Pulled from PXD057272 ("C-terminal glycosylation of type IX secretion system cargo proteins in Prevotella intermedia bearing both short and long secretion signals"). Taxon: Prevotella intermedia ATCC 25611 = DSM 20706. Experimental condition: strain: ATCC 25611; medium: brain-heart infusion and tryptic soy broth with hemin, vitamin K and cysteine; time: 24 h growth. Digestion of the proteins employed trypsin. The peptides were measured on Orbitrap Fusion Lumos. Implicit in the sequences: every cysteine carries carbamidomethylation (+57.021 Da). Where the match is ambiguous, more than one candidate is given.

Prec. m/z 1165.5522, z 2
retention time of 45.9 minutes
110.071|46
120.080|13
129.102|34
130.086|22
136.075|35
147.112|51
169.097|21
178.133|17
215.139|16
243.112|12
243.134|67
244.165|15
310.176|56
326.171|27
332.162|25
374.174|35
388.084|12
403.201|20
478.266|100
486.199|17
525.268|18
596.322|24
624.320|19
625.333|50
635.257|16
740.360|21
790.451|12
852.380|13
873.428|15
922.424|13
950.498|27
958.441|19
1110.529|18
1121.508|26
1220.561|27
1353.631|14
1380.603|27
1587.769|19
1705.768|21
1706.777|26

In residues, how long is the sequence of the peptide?
Residue count: 20.

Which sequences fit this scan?
1) IEMLHGGYGYVCPIDFPAYK, probability 0.99

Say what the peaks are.
110.071 H immonium | 120.080 F immonium | 129.102 y1-H2O | 130.086 y1-NH3 | 136.075 Y immonium | 147.112 y1 | 169.097 internal PA | 215.139 a2 | 243.134 b2 | 310.176 y2 | 326.171 internal PID | 332.162 internal PAY | 374.174 b3 | 478.266 y4 | 486.199 internal CPID | 596.322 a5 | 624.320 b5 | 625.333 y5 | 740.360 y6 | 922.424 y16++ | 950.498 y8 | 958.441 b9 | 1110.529 y9 | 1121.508 b10 | 1380.603 b12 | 1705.768 b15 | 1706.777 y15

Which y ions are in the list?
y1, y2, y4, y5, y6, y8, y9, y15 and y16.

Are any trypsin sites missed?
No missed cleavages.

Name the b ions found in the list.
b2, b3, b5, b9, b10, b12 and b15.

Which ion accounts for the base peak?
m/z 478.266 is assigned as y4, that is, the last 4 residues (PAYK), charge 1+.